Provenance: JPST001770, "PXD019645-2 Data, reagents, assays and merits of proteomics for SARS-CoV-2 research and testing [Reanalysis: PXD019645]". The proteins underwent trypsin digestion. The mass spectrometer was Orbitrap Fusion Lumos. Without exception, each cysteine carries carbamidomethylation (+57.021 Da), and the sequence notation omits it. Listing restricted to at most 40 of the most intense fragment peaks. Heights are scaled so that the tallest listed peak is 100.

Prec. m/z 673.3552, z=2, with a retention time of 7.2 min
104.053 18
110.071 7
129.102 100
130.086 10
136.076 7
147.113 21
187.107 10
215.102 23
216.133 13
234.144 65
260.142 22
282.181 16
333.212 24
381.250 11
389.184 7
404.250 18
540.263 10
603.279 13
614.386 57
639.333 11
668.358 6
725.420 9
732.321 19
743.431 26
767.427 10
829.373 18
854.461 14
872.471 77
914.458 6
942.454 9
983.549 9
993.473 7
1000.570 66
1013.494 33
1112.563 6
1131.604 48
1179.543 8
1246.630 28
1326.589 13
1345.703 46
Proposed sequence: VDMKEEPLAVSK
Match confidence: firm
Modified residues: none; Elemental formula: C58H100N14O20S; Precursor mass error: -0.0 ppm; Intensity explained: 91%; Cleavages seen: 11 of 11; Precursor neutral mass: 1344.696 Da; Residues whose order the peaks leave open: none
Explained peaks:
104.053 immonium M
129.102 y1-H2O
130.086 y1-NH3
147.113 y1
187.107 a2
215.102 b2
216.133 y2-H2O
234.144 y2
260.142 internal MK
282.181 internal PLA
333.212 y3
381.250 internal PLAV
389.184 internal MKE
404.250 y4
603.279 b5
614.386 y6
725.420 y7-H2O
732.321 b6
743.431 y7
829.373 b7
854.461 y8-H2O
872.471 y8
914.458 a8
942.454 b8
1000.570 y9
1013.494 b9
1112.563 b10
1131.604 y10
1246.630 y11
1345.703 parent